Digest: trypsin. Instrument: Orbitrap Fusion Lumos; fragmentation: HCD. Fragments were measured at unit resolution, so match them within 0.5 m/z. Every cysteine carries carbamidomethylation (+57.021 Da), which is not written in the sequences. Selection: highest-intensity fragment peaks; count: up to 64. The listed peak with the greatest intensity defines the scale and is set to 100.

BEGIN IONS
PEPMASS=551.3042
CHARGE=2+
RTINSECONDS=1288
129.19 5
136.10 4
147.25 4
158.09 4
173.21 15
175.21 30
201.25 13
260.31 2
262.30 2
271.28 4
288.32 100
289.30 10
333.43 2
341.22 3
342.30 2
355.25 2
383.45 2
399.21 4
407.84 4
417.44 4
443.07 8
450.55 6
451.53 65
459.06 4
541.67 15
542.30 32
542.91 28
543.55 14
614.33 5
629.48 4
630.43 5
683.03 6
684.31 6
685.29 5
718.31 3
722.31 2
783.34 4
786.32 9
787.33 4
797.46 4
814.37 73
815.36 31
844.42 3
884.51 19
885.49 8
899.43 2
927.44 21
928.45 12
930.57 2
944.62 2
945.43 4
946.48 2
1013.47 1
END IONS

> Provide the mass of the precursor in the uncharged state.
1100.594 Da, found by subtracting 1.00728 from the m/z and multiplying the difference by 2.

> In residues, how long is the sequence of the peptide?
Number of residues: 9.

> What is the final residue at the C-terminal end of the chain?
R, arginine.

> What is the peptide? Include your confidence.
AESLRQELR
Confidence in the match: high

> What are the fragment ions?
- y1, 175.21
- y2, 288.32
- y3, 417.44
- y7^2, 451.53
- b2, 201.25
- b8, 927.44
- y1-17, 158.09
- y2-17, 271.28
- y5-17, 684.31
- y7-17, 884.51
- y8-17, 1013.47
- a2, 173.21
- a3, 260.31
- y6 or b7, 814.37
- parent-18^2, 542.30
- y7-17+i, 885.49
- b8+i, 928.45